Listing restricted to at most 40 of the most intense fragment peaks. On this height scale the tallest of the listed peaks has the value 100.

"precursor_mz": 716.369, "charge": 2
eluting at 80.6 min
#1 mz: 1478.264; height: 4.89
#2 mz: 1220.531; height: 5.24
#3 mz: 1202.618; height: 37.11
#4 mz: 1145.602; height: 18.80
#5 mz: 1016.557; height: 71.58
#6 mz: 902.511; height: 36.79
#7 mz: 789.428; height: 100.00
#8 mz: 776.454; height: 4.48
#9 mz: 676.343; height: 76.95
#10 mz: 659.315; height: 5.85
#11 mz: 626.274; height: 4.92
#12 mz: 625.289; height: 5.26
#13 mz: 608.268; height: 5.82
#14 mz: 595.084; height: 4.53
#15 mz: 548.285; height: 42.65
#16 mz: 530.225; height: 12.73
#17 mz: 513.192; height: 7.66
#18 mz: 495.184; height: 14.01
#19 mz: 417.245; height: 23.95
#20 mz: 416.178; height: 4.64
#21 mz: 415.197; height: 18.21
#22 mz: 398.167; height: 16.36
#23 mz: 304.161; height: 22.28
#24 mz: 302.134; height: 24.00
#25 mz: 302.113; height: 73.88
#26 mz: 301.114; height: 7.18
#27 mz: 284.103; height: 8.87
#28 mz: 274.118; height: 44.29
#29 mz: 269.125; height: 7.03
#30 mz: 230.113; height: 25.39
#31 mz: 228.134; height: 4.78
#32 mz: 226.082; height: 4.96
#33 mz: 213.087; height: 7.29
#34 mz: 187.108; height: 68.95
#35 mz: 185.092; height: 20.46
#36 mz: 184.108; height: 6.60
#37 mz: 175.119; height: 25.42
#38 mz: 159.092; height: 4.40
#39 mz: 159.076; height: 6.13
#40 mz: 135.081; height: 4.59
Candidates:
  GATGENLLQMLER (confidence 0.99)
Mods: none | Formula: C59H102N18O21S | Explained intensity: 63% | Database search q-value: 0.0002 | Protein match: Small ribosomal subunit protein uS4 (rpsD, A0A2K8UDT6) | Residues: 84-96
Labelled peaks:
- internal TG, 159.076
- y1, 175.119
- internal NL, 228.134
- b3, 230.113
- b4-H2O, 269.125
- internal GEN, 301.114
- y2, 304.161
- b5-H2O, 398.167
- b5, 416.178
- y3, 417.245
- b6-NH3, 513.192
- b6, 530.225
- y4, 548.285
- b7-H2O, 625.289
- b7-NH3, 626.274
- y5-NH3, 659.315
- y5, 676.343
- y6, 789.428
- y7, 902.511
- y8, 1016.557
- y9, 1145.602
- y10, 1202.618

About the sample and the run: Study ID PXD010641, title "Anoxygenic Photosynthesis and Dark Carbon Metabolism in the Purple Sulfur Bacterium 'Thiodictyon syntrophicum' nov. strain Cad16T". Sample organism: Candidatus Thiodictyon syntrophicum str. Cad16. Purple sulfur bacterium str. Cad16T cultures were incubated in dialysis bags in the Lake Cadagno chemocline for three months. Samples were taken during day (light) and night (dark) to compare the proteome by label-free quantitative proteomics. Sample details: strain: Cad16T; genome: GCA_002813775.1; material: cells from in situ dialysis bag culture; medium: autotrophic Pfennig's medium II; setting: Lake Cadagno chemocline, in situ. Digested with trypsin. The measurements used Q Exactive as the mass spectrometer and HCD for fragmentation.